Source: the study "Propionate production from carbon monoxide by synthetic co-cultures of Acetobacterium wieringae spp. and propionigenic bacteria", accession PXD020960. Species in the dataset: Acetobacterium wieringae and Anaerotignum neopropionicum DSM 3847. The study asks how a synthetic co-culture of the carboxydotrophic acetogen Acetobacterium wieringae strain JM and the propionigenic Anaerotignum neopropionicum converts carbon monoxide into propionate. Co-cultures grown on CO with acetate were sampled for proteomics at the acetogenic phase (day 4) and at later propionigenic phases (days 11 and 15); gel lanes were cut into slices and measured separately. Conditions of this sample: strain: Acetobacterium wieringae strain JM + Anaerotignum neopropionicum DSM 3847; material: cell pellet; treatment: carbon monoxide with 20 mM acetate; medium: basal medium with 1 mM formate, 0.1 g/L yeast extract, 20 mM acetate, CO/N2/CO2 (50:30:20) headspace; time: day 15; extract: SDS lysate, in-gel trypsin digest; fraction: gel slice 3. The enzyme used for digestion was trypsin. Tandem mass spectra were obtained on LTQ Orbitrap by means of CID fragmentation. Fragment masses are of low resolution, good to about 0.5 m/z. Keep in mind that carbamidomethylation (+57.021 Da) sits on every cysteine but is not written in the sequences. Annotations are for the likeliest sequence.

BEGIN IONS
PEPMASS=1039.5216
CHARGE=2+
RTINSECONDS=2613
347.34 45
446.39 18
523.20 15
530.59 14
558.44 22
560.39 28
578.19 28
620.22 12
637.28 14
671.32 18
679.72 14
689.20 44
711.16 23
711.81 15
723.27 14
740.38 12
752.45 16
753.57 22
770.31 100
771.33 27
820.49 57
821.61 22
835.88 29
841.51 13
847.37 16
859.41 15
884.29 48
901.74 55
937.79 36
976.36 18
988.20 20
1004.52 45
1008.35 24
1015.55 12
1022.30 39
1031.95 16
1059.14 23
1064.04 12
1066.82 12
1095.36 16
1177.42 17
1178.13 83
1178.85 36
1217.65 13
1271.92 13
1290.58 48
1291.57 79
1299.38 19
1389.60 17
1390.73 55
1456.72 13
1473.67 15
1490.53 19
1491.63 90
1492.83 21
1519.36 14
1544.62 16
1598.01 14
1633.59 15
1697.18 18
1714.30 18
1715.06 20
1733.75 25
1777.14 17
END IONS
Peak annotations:
347.34  y3
446.39  y4
560.39  y5
671.32  b8-H2O or y6-H2O
689.20  b8 or y6
770.31  b9-H2O
771.33  b9-H2O M+1
820.49  y7
821.61  y7 M+1
901.74  b10
1015.55  b11
1177.42  y10
1290.58  y11
1389.60  b14 or y12
1473.67  y13-NH3
Call: AVGGTMATVLNNEMENVSLK
Match confidence: 99%
Other candidates: none found
Modified residues: none; Molecular formula: C86H148N24O31S2; Calculated mass: 2077.0184 Da; Intensity explained: 30%; Bonds covered: 7 of 19; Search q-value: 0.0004; Organism: Anaerotignum neopropionicum; Neutral mass: 2077.029 Da; Termini: one end was not made by the enzyme; Residues whose order the peaks leave open: A1-V9, N12-E13, M14-E15, S18-K20